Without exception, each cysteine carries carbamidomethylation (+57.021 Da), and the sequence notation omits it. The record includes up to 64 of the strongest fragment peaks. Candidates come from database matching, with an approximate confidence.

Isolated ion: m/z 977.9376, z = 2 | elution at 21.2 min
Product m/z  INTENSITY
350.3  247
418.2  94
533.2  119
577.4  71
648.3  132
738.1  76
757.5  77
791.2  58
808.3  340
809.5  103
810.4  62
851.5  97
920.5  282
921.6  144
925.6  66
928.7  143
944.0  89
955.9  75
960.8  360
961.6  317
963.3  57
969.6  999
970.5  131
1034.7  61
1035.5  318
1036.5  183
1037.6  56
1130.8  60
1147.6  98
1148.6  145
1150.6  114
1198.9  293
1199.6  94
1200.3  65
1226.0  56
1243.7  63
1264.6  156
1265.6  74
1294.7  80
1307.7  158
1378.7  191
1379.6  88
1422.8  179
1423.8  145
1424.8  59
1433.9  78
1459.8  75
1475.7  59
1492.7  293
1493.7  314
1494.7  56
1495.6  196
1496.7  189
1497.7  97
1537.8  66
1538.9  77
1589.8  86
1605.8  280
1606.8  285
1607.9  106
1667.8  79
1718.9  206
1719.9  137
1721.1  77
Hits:
  VHIINNNDNICDDENR: 99%
PTMs: only the fixed ones
Monoisotopic mass: 1953.8599 Da
Error: +0.4 ppm
Intensity explained: 53%
Bond coverage: 13 of 15
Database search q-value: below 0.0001
Source protein: Glycosyltransferase 2-like domain-containing protein (B2M23_07260, A0AAC9QTD7)
Position in protein: 118-133
Taxon: Eubacterium limosum
Peak labels: y3 418.2; y4 533.2; y5 648.3; y6 808.3; y8 1035.5; y9 1150.6; y10 1264.6; y11 1378.7; y12 1492.7; y13 1605.8; y14 1718.9; y15²⁺ 928.7; b3 350.3; b5 577.4; b8 920.5; b9 1034.7; b10 1147.6; b11 1307.7; b12 1422.8; b13 1537.8; y12-NH3 1475.7; y12-H2O²⁺ 738.1; b10-NH3 1130.8; y6 13C 809.5; y8 13C 1036.5; y10 13C 1265.6; y11 13C 1379.6; b12 13C 1423.8; y12 13C 1493.7; b13 13C 1538.9; y13 13C 1606.8; y14 13C 1719.9

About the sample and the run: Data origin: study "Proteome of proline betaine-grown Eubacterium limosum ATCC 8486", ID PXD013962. Species: Eubacterium limosum. Conditions of this sample: strain: ATCC 8486; material: cells; medium: defined medium with 50 mM proline betaine; treatment: growth substrate proline betaine. Proteolysis was carried out with trypsin. The instrument was Orbitrap Fusion. Fragment masses are of low resolution, good to about 0.5 m/z.